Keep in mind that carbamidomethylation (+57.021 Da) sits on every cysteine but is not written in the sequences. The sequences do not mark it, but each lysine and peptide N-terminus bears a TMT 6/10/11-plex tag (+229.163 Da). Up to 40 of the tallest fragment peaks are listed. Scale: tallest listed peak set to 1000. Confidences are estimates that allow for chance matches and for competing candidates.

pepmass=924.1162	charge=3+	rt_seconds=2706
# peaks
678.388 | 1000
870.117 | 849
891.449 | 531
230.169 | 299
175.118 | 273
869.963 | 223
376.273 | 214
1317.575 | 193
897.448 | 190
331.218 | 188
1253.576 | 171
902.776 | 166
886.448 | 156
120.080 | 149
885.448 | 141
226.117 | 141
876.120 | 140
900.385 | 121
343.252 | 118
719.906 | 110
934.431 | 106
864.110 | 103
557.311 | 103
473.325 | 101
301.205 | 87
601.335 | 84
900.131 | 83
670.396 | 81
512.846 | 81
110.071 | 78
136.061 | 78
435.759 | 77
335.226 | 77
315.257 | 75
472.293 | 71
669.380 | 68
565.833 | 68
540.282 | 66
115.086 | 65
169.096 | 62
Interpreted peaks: y1 175.118, y2 331.218, y4 557.311, y5 670.396, y7++ 435.759, y9++ 565.833, y11++ 678.388, b1 343.252, b2 472.293, b3 601.335, b6 934.431, y4-NH3 540.282, y11-H2O++ 669.380, y12-H3PO4++ 719.906, y15-H3PO4++ 869.963, b10-H3PO4 1317.575, a1 315.257, precursor-H3PO4+++ 891.449, precursor-CH4SO+++ 902.776, internal PQ 226.117, imm(F) 120.080, whole tag 230.169
Shortlist:
1. IEEAM[+15.9949]DGNET[+79.9663]PQLFTVLPERR	very high, 99%
Molecular formula: C113[13C]4H190N30[15N]O42PS; Mass error: +0.7 ppm; Explained intensity: 60%; Bond coverage: 11 of 20; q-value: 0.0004; From protein: Splicing factor 3B subunit 2 (sf3b2, A7YT51); Protein positions: 698-718; Species: Danio rerio; Residues whose order the peaks leave open: A4-D6, G7-T10, P11-Q12, L13-F14, T15-V16, P18-E19

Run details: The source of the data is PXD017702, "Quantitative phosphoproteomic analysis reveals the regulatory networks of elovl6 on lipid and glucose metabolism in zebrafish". The sample was sourced from Danio rerio. Experimental condition: material: liver; extract: IMAC phosphopeptide enrichment; tmt mix: wild type and elovl6 knockout livers. Proteolysis: trypsin. Instrument used: Q Exactive Plus. Fragmentation used: HCD.